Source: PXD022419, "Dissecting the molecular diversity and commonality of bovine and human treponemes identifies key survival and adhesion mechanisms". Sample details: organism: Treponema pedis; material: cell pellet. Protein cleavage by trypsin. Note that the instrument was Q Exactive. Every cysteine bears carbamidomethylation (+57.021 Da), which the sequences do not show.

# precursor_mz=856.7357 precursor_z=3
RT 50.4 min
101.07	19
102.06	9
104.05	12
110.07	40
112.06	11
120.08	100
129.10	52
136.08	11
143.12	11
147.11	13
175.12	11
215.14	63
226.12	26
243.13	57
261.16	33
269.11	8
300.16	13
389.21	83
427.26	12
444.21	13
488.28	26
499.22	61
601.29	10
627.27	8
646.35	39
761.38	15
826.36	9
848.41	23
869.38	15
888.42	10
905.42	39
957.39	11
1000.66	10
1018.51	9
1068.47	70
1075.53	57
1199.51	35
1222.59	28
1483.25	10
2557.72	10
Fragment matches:
immonium Q 101.07
immonium E 102.06
immonium M 104.05
immonium H 110.07
immonium F 120.08
y1-H2O 129.10
y1 147.11
a2 215.14
b2 243.13
y2 261.16
int(MH) 269.11
y4 389.21
y10-H2O²⁺ 444.21
y5 488.28
b8²⁺ 499.22
b5 601.29
y7 646.35
y8 761.38
y9 848.41
b7 869.38
y10-NH3 888.42
y10 905.42
y11 1018.51
b9 1068.47
y12 1075.53
b10 1199.51
y13 1222.59
Best candidate: LEDKDMHQAMFFGLGSDGTVGANK
Posterior probability: 0.99
Modifications: none; Calculated mass: 2567.1785 Da; Mass error: +2.7 ppm; Explained intensity: 86%; From protein: Pyruvate ferredoxin/flavodoxin oxidoreductase (TPE_0803, S6A867); Location: 412-435; Precursor neutral mass: 2567.185 Da; Residues the ladder does not order: L1-E2, D3-D5, M6-H7, G18-T19, G21-A22